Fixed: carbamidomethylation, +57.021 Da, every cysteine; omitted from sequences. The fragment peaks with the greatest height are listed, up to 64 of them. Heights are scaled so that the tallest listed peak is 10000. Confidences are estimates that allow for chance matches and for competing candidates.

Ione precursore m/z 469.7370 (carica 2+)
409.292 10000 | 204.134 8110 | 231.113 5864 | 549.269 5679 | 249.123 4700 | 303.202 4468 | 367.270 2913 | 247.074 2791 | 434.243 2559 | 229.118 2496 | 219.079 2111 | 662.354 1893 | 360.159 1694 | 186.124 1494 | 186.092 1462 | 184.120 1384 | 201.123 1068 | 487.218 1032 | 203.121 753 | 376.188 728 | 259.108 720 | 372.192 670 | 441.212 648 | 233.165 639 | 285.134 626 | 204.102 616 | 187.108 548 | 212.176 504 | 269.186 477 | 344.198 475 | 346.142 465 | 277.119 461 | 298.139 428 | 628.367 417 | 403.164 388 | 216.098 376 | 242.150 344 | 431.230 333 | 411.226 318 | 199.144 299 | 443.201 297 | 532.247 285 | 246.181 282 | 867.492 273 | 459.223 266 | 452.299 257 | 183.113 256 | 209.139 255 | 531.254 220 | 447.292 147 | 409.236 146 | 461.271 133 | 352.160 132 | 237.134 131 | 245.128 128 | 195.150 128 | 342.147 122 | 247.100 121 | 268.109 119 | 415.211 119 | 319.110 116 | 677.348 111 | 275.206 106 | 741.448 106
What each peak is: 204.134 [y2], 549.269 [y5], 249.123 [a2], 303.202 [y3], 247.074 [internal DM], 434.243 [y4], 229.118 [internal ID], 219.079 [internal DM-CO], 662.354 [y6], 360.159 [internal IDM], 186.124 [y2-H2O], 201.123 [internal ID-CO], 487.218 [b4-H2O], 376.188 [internal FID], 259.108 [b2-H2O], 372.192 [b3-H2O], 187.108 [y2-NH3], 346.142 [internal DMV], 277.119 [b2], 403.164 [internal DMVG], 532.247 [y5-NH3], 531.254 [y5-H2O]
Shortlist:
1) EFIDMVGK, 99%
Elemental formula: C42H67N9O13S; Calculated mass: 937.4579 Da; Precursor error: +1.6 ppm; Backbone bonds with an ion: 5 of 7; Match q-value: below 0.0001; Species: Leishmania mexicana; Residues the ladder does not order: E1-F2, G7-K8

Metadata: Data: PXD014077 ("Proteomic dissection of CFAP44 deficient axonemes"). Species: Leishmania mexicana MHOM/GT/2001/U1103. Sample details: strain: MHOM/GT/2001/U1103 Cas9 T7; material: flagellar skeletons (axonemes) of promastigotes; genotype: parental (Cas9 T7); extract: detergent- and salt-insoluble flagellar skeleton fraction. Digest: trypsin. The peptide ions were fragmented by HCD; the mass spectrometer was Q Exactive.